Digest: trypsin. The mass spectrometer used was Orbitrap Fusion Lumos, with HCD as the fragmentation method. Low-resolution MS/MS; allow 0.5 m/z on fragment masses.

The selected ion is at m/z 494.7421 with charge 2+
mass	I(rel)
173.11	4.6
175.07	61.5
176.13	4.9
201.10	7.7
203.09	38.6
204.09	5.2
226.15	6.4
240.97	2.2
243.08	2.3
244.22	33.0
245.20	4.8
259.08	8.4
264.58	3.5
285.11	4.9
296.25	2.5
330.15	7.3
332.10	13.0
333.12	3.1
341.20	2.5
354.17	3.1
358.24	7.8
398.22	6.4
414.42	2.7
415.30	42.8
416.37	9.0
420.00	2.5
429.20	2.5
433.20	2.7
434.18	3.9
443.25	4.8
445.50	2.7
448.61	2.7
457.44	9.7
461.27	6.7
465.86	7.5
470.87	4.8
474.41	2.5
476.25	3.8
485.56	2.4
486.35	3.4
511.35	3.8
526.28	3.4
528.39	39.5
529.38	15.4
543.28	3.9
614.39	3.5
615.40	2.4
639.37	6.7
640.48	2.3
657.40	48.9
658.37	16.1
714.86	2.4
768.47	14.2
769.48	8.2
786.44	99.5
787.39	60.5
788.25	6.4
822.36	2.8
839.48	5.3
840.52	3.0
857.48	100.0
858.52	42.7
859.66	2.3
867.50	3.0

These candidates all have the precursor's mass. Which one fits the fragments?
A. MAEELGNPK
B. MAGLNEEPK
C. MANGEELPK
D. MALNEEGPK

Answer: A (MAEELGNPK). Match counts for b and y ions: 12 for A, 5 for B, 7 for C and 5 for D.

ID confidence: 0.99
Identified fragments:
* 175.07 = a2
* 203.09 = b2
* 226.15 = y2-H2O
* 244.22 = y2
* 332.10 = b3
* 341.20 = y3-NH3
* 358.24 = y3
* 398.22 = y4-NH3
* 415.30 = y4
* 416.37 = y4+i
* 433.20 = a4
* 443.25 = b4-H2O
* 461.27 = b4
* 511.35 = y5-NH3
* 528.39 = y5
* 529.38 = y5+i
* 639.37 = y6-H2O
* 640.48 = y6-H2O+i
* 657.40 = y6
* 658.37 = y6+i
* 768.47 = y7-H2O
* 769.48 = y7-H2O+i
* 786.44 = y7
* 787.39 = y7+i
* 839.48 = y8-H2O
* 857.48 = y8
* 858.52 = y8+i